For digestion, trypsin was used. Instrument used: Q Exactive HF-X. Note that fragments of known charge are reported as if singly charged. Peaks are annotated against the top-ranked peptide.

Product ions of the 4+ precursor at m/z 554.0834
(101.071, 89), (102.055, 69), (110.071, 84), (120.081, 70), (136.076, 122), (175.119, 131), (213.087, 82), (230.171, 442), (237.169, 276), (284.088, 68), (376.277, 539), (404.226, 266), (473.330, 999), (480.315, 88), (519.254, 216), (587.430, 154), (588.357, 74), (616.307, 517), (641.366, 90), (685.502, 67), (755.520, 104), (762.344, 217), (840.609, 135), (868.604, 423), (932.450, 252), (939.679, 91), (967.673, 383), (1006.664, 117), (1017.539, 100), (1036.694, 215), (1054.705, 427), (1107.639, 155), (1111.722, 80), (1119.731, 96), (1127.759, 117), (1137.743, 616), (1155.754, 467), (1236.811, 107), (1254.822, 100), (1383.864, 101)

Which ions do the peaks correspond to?
473.33 (y(2)) | 1137.74 (b(7)-H2O) | 376.28 (y(1)) | 1155.75 (b(7)) | 230.17 (tag ion) | 1054.71 (b(6)) | 868.60 (b(4)) | 967.67 (b(5)) | 237.17 (y(2)^2) | 1036.69 (b(6)-H2O) | 587.43 (b(1)) | 840.61 (a(4)) | 1127.76 (a(7)) | 1236.81 (b(8)-H2O) | 755.52 (b(3)) | 1383.86 (b(9)) | 1254.82 (b(8)) | 939.68 (a(5)) | 101.07 (imm. Q) | 213.09 (internal-DP) | 588.36 (y(3)) | 102.06 (imm. E)

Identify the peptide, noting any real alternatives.
(tmt)-K(tmt)PALVSTVEGGQDPK(tmt)
Certainty: confident

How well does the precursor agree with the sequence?
The computed m/z is 554.0832; the error is therefore +0.4 ppm.